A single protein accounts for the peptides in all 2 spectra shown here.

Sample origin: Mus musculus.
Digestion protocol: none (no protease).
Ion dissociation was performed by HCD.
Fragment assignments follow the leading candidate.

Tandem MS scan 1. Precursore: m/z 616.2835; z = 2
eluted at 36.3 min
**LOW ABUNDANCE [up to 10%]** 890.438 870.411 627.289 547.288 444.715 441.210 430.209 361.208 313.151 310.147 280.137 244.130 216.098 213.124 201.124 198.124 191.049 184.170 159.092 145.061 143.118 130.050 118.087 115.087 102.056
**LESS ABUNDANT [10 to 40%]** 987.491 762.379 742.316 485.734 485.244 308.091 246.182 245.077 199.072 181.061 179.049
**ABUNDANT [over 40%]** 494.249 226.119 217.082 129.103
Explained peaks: immonium E = 102.06 | y1+ = 118.09 | immonium W = 159.09 | PQ-CO internal = 198.12 | QS internal = 216.10 | a2+ = 217.08 | PQ internal = 226.12 | DK internal = 244.13 | b2+ = 245.08 | y2+ = 246.18 | PQS internal = 313.15 | y3+ = 361.21 | WDK internal = 430.21 | PQSQ internal = 441.21 | y8-H2O++ = 485.24 | y8-NH3++ = 485.73 | y8++ = 494.25 | y4+ = 547.29 | PQSQW internal = 627.29 | PQSQWD internal = 742.32 | y6+ = 762.38 | y7+ = 890.44 | y8+ = 987.49
Best candidate: DEPQSQWDKV
Probability: 99%

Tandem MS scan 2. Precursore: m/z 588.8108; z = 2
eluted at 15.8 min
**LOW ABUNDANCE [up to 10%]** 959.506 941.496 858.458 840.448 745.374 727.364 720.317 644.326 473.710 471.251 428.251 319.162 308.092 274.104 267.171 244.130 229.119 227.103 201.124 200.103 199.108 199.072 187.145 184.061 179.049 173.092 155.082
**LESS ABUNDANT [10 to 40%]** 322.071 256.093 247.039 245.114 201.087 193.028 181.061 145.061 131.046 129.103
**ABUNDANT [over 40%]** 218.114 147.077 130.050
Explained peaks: y1-NH3+ = 130.05 | y1+ = 147.08 | TA-H2O internal = 155.08 | TA internal = 173.09 | y2-H2O+ = 200.10 | y2-NH3+ = 201.09 | a2+ = 201.12 | y2+ = 218.11 | b2+ = 229.12 | DK internal = 244.13 | y3+ = 319.16 | b4+ = 428.25 | b9-H2O++ = 471.25 | b6+ = 644.33 | b7-H2O+ = 727.36 | b7+ = 745.37 | b8-H2O+ = 840.45 | b8+ = 858.46 | b9-H2O+ = 941.50 | b9+ = 959.51
Best candidate: IDKASETLTAQ
Probability: 99%

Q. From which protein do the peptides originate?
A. Apolipoprotein A-I (Apoa1, Q00623).

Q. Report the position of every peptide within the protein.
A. DEPQSQWDKV (25-34), IDKASETLTAQ (254-264).

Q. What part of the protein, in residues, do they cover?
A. They cover 21 of 264 residues (8%).